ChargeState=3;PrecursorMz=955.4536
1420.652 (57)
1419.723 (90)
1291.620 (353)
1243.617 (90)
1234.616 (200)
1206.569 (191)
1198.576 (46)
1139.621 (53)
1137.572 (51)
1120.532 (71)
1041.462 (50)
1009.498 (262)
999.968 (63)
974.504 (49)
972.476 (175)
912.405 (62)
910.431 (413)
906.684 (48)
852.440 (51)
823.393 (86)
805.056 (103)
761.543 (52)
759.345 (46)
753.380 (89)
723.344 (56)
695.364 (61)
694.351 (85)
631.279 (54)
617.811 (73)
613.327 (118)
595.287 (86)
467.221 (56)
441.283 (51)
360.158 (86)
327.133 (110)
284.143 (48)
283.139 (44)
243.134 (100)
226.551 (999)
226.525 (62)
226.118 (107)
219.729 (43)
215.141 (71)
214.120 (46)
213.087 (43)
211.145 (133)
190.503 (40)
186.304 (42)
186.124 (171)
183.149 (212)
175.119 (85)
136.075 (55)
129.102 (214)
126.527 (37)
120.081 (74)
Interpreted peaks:
- 175.119: y1 +R
- 467.221: y3 +YE
- 595.287: y4 +Q
- 694.351: y5 +V
- 823.393: y6 +E
- 910.431: y7 +S
- 1009.498: y8 +V
- 1137.572: y9 +Q
- 1234.616: y10 +P
- 617.811: y10++
- 1291.620: y11 +G
- 214.120: b2 +NV
- 441.283: b4 +KV
- 613.327: b6 +GD
- 972.476: b9 +PFD
- 723.344: b13++
- 1120.532: y9-NH3
- 186.124: a2
- 213.087: int. DP
- 226.118: int. PQ
- 283.139: int. QGP
- 327.133: int. PDN
- 360.158: int. DPF
- 120.081: imm. F
- 136.075: imm. Y
Rank 1: NVKVGDPFDPDNFQGPQVSEVQYER
Probability correct: 99%
Competing matches: none
Modified residues: none
Monoisotopic mass: 2863.3413 Da
Intensity explained: 48%
Bond coverage: 15 of 24
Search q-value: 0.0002
Residues whose order the peaks leave open: N1-V2, K3-V4, G5-D6, P7-D9, P10-F13, Y23-E24

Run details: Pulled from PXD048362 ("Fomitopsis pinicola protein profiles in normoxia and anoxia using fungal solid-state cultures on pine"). Sample from Fomitopsis pinicola. Peptides were generated by digestion with trypsin. MS used: Orbitrap Exploris 480.